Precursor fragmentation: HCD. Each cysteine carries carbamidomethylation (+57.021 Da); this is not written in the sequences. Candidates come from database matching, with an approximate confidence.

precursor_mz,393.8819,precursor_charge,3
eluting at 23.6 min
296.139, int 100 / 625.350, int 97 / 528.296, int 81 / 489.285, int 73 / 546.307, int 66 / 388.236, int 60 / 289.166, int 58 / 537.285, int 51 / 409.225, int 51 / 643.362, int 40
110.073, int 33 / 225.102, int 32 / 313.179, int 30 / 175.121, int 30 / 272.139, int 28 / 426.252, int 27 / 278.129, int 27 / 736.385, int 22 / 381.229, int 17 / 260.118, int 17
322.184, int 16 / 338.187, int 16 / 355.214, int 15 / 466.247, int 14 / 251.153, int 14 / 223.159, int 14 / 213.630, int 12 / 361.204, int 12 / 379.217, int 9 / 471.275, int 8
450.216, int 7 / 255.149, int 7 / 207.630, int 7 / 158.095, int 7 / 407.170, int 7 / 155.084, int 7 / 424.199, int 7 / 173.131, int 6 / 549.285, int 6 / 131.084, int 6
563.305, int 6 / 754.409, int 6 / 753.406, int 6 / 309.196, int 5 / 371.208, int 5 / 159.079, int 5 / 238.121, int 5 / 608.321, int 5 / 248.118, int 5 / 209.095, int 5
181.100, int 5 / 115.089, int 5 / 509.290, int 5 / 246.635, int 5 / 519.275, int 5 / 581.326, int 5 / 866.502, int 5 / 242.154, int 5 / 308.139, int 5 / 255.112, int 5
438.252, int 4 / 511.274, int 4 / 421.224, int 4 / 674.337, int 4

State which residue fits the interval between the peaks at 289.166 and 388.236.
The distance between the peaks is 99.070, which fits the residue mass of valine (V), 99.068.

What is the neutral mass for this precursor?
Using (m/z − 1.00728) × 3, the mass is 1178.624 Da.

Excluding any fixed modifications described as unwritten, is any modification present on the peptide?
No, none to report.

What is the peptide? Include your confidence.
{"ASHIQPGTVNR": "99%"}

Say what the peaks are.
[(110.073, "imm. H"), (131.084, "a2"), (155.084, "int PG"), (158.095, "y1-NH3"), (159.079, "b2"), (175.121, "y1"), (223.159, "int HI-CO"), (225.102, "int SH"), (242.154, "int IQ"), (251.153, "int HI"), (272.139, "y2-NH3"), (278.129, "b3-H2O"), (289.166, "y2"), (296.139, "b3"), (313.179, "y6-H2O++"), (322.184, "y6++"), (338.187, "int SHI"), (371.208, "y3-NH3"), (379.217, "int HIQ"), (381.229, "a4"), (388.236, "y3"), (409.225, "b4"), (466.247, "int SHIQ"), (471.275, "y4-H2O"), (489.285, "y4"), (509.290, "a5"), (519.275, "b5-H2O"), (528.296, "y5-H2O"), (537.285, "b5"), (546.307, "y5"), (625.350, "y6-H2O"), (643.362, "y6"), (674.337, "b7-NH3"), (753.406, "y7-H2O"), (866.502, "y8-H2O")]

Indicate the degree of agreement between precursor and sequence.
The calculated m/z is 393.8791, so the error is +7.0 ppm.

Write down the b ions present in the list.
b2, b3, b4 and b5.